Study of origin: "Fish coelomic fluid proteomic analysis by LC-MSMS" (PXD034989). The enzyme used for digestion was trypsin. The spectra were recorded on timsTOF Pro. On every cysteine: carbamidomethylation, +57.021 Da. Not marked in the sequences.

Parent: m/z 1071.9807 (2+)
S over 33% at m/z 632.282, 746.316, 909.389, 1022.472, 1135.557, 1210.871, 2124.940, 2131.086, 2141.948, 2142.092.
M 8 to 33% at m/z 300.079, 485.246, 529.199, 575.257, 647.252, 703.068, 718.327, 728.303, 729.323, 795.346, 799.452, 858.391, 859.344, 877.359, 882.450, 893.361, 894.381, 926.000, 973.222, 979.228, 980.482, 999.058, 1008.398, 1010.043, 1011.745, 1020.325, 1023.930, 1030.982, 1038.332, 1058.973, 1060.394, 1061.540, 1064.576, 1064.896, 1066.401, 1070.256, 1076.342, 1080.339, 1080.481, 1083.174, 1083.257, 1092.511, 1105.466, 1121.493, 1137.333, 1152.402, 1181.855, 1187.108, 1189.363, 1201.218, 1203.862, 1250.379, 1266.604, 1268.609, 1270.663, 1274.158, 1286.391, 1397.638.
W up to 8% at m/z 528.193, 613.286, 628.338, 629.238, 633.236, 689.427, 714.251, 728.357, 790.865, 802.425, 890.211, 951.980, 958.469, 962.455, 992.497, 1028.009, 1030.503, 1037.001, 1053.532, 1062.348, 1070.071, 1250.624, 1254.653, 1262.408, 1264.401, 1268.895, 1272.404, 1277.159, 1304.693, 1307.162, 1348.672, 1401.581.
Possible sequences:
- DLDSDTVMMLINYM[Oxidation]YFR (confident)
Calculated monoisotopic mass: 2141.9472 Da | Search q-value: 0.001 | Observed mass: 2141.947 Da | Order taken from the database: D1-T6, Y15-R17
Ions assigned: 746.316 [b7], 909.389 [y6], 1022.472 [y7], 1135.557 [y8], 632.282 [y4], 728.303 [b7-H2O], 795.346 [y5], 1121.493 [b10], 647.252 [b6], 877.359 [b8], 1008.398 [b9], 1266.604 [y9], 485.246 [y3], 1397.638 [y10], 859.344 [b8-H2O], 718.327 [a7], 629.238 [b6-H2O], 958.469 [y7-CH4SO], 528.193 [b5-H2O], 790.865 [y12-NH3^2]